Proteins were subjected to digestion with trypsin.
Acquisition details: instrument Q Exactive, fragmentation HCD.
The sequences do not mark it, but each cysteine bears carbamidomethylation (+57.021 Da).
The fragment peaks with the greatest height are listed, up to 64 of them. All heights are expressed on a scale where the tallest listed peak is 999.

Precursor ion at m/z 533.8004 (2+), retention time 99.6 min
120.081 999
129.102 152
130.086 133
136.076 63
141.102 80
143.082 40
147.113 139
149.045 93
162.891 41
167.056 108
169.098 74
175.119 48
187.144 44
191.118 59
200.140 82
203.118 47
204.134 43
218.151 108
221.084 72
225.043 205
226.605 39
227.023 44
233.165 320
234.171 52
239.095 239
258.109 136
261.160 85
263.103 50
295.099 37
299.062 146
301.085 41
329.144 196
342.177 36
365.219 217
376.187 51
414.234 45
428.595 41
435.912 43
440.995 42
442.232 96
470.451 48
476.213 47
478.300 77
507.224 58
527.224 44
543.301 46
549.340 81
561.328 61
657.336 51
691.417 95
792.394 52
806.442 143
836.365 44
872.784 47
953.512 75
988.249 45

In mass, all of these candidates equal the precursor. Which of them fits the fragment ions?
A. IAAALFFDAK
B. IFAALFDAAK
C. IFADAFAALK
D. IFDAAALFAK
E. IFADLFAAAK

IFDAAALFAK, listed as D. In terms of matched b and y ions, the counts are 3 for A, 5 for B, 5 for C, 10 for D and 5 for E.

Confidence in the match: almost certain, 99%
Assignments:
| m/z | ion |
|---|---|
| 120.081 | imm. F |
| 233.165 | a2+ |
| 365.219 | y3+ |
| 329.144 | internal-DAAA |
| 129.102 | y1-H2O+ |
| 806.442 | y8+ |
| 147.113 | y1+ |
| 258.109 | internal-DAA |
| 130.086 | y1-NH3+ |
| 218.151 | y2+ |
| 691.417 | y7+ |
| 261.160 | b2+ |
| 200.140 | y2-H2O+ |
| 549.340 | y5+ |
| 478.300 | y4+ |
| 953.512 | y9+ |
| 376.187 | b3+ |
| 263.103 | internal-FD |
| 143.082 | internal-AA |